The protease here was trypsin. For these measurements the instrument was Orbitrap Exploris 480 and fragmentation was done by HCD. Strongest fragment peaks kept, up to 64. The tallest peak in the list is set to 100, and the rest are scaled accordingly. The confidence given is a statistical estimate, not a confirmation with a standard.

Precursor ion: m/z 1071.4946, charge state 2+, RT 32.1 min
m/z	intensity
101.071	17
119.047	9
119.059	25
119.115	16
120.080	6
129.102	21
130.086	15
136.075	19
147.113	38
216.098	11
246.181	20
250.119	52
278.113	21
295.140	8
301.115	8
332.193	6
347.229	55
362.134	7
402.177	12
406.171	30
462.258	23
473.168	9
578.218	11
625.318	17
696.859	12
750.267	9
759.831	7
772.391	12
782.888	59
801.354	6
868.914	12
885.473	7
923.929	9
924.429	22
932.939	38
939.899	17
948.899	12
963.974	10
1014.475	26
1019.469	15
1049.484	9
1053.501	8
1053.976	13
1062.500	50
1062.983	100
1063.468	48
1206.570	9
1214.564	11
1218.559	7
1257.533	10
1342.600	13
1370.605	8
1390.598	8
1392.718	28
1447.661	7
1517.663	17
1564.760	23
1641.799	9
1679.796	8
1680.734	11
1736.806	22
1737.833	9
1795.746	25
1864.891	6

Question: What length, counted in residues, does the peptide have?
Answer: It contains 18 residues.

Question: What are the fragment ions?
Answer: {"1062.983": "precursor-NH3++", "782.888": "y13++", "347.229": "y3", "250.119": "a2", "1062.500": "precursor-H2O++", "932.939": "y16++", "147.113": "y1", "406.171": "b3", "1392.718": "y11", "1014.475": "y17++", "1795.746": "b15", "1564.760": "y13", "462.258": "y4", "924.429": "y16-NH3++", "1736.806": "y15", "129.102": "y1-H2O", "278.113": "b2", "246.181": "y2", "136.075": "imm(Y)", "939.899": "b16-H2O++", "625.318": "y5", "101.071": "imm(Q)", "1517.663": "b13", "130.086": "y1-NH3", "1342.600": "a12", "868.914": "y15++", "772.391": "y6", "948.899": "b16++", "696.859": "y11++", "578.218": "b5", "1680.734": "b14", "1257.533": "b11", "750.267": "b7", "923.929": "y16-H2O++", "1679.796": "y14", "301.115": "QGD internal", "1370.605": "b12", "885.473": "y7", "1864.891": "y16", "120.080": "imm(F)"}

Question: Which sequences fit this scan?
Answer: NYQGDGDSTYRLFYDTVK [0.99]

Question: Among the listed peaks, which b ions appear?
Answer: b2, b3, b5, b7, b11, b12, b13, b14, b15 and b16.

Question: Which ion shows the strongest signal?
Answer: You are looking at precursor-NH3++ at m/z 1062.983, which corresponds to the whole peptide after loss of ammonia.

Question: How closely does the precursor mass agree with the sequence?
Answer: The theoretical value, m/z 1071.4924, yields a relative error of +2.1 ppm.